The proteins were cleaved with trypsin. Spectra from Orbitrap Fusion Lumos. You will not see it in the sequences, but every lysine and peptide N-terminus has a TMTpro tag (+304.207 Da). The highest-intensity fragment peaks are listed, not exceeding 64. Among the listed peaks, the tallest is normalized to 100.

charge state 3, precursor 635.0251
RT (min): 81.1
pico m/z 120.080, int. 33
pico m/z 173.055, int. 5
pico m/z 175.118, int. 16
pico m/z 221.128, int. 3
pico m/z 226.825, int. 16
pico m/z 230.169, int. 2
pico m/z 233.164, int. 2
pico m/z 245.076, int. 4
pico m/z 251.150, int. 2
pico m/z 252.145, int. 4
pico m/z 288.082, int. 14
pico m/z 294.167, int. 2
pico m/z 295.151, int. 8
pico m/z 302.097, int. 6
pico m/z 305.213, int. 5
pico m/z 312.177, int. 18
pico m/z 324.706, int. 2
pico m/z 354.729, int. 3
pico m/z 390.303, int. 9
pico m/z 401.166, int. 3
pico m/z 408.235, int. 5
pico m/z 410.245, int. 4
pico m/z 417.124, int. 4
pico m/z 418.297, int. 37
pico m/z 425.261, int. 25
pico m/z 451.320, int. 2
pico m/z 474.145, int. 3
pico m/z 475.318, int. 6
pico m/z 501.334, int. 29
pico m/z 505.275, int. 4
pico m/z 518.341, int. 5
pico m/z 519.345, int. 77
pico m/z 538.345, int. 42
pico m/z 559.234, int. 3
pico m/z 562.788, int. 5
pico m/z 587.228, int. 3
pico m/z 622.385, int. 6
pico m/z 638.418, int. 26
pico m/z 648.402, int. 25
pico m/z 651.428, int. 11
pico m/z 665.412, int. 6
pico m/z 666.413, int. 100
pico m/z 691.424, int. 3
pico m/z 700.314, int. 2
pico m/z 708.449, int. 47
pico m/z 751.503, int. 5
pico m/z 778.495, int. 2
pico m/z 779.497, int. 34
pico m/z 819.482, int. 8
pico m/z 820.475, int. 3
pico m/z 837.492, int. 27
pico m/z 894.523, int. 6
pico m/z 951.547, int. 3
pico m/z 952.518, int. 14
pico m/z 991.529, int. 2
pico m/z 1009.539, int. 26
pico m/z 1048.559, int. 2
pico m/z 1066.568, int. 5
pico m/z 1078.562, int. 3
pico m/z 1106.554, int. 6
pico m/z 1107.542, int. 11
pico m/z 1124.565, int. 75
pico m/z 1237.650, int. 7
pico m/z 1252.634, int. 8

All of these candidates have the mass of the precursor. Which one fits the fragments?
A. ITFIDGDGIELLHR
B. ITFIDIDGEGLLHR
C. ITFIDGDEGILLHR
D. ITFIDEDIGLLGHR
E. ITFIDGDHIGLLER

C fits best.

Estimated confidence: 99%
Identified fragments:
120.08 Imm-F
173.06 DG internal
175.12 y1
245.08 DE internal
251.15 LH internal
288.08 DGD internal
294.17 y2-H2O
295.15 y2-NH3
302.10 GDE internal
305.21 tag ion
312.18 y2
354.73 y6++
390.30 a1
401.17 IDGD internal
408.24 y3-NH3
410.25 y7-H2O++
417.12 DGDE internal
418.30 b1
425.26 y3
501.33 b2-H2O
505.28 y9++
519.35 b2
538.35 y4
562.79 y10++
638.42 a3
648.40 b3-H2O
651.43 y5
666.41 b3
691.42 y6-NH3
708.45 y6
751.50 a4
779.50 b4
819.48 y7-H2O
837.49 y7
894.52 b5
951.55 b6
952.52 y8
991.53 y9-H2O
1009.54 y9
1048.56 b7-H2O
1066.57 b7
1106.55 y10-H2O
1107.54 y10-NH3
1124.57 y10
1237.65 y11
1252.63 b9